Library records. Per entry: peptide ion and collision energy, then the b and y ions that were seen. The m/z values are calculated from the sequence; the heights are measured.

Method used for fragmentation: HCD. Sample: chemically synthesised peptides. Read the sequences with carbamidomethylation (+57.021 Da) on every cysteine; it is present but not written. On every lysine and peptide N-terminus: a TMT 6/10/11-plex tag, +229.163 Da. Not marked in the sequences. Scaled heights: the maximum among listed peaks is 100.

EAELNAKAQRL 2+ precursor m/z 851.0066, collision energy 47
288.2030[11%] <y2>
359.2128[100%] <b1>
416.2616[8%] <y3>
430.2499[52%] <b2>
487.2987[6%] <y4>
559.2925[87%] <b3>
672.3766[28%] <b4>
707.4088[7%] <b9(2+)>
786.4195[40%] <b5>
857.4566[23%] <b6>
1029.6366[17%] <y7>
1142.7207[6%] <y8>
1342.8004[9%] <y10>
1413.8102[7%] <b9>

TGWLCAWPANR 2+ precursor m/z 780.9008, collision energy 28
175.1190[58%] <y1>
289.1619[7%] <y2>
331.2179[58%] <b1>
360.1990[6%] <y3>
388.2393[27%] <b2>
457.2518[100%] <y4>
574.3187[47%] <b3>
643.3311[28%] <y5>
687.4027[39%] <b4>
714.3682[26%] <y6>
847.4333[32%] <b5>
874.3988[46%] <y7>
918.4705[62%] <b6>
987.4829[35%] <y8>
1104.5498[94%] <b7>
1173.5623[13%] <y9>
1230.5836[31%] <y10>
1272.6396[5%] <b9>
1386.6826[12%] <b10>

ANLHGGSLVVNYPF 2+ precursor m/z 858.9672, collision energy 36
166.0863[6%] <y1>
263.1390[87%] <y2>
301.2073[7%] <b1>
415.2502[9%] <b2>
426.2024[9%] <y3>
433.7377[100%] <b7(2+)>
490.2798[84%] <b8(2+)>
528.3343[19%] <b3>
539.8140[74%] <b9(2+)>
589.3481[27%] <b10(2+)>
646.3696[23%] <b11(2+)>
665.3932[31%] <b4>
722.4147[6%] <b5>
727.9013[10%] <b12(2+)>
779.4362[10%] <b6>
866.4682[13%] <b7>
979.5522[17%] <b8>
1078.6206[19%] <b9>
1177.6891[5%] <b10>
1291.7321[10%] <b11>

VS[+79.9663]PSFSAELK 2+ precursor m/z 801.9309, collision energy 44
329.2386[83%] <b1>
376.2757[100%] <y1>
489.3598[57%] <y2>
496.2370[4%] <b2>
618.4024[22%] <y3>
689.4395[15%] <y4>
776.4716[20%] <y5>
923.5400[8%] <y6>
1010.5720[7%] <y7>
1107.6248[11%] <y8>